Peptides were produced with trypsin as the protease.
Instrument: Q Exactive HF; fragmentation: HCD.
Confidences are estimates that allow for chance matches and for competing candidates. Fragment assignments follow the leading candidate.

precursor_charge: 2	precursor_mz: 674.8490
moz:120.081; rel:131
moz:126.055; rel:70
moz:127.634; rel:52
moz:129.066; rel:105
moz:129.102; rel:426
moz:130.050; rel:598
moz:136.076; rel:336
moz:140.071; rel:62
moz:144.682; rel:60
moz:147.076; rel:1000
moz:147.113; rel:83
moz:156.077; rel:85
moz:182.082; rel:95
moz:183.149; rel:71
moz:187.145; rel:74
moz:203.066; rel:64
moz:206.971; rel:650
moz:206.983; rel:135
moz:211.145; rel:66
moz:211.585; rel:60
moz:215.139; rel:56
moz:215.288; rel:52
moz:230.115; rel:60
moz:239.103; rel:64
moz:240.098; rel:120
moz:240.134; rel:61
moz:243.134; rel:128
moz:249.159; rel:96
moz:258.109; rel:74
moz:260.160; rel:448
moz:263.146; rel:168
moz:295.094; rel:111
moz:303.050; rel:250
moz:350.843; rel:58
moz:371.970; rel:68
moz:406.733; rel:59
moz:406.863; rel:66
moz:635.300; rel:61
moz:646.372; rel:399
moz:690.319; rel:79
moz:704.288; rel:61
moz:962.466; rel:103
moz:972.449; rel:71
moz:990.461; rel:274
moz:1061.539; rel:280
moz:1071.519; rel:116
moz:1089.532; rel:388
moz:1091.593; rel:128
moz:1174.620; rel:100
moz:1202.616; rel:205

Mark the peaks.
{"147.076": "y1 +Q", "260.160": "y2 +L", "1091.593": "y9", "258.109": "b2 +EQ", "690.319": "b5 +FER", "990.461": "b8 +QTA", "1089.532": "b9 +V", "1202.616": "b10 +L", "129.066": "y1-H2O", "130.050": "y1-NH3", "243.134": "y2-NH3", "240.098": "b2-H2O", "972.449": "b8-H2O", "1071.519": "b9-H2O", "230.115": "a2", "962.466": "a8", "1061.539": "a9", "1174.620": "a10", "120.081": "Imm-F"}

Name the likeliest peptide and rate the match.
EQFERQTAVLQ
Probability correct: 99%

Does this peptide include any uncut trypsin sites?
1, located after R5.

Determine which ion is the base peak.
At m/z 147.076 the ion is y1, which denotes the last residue (Q), charge 1+.

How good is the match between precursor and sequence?
The calculated m/z equals 674.8464; accordingly, the error equals +3.8 ppm.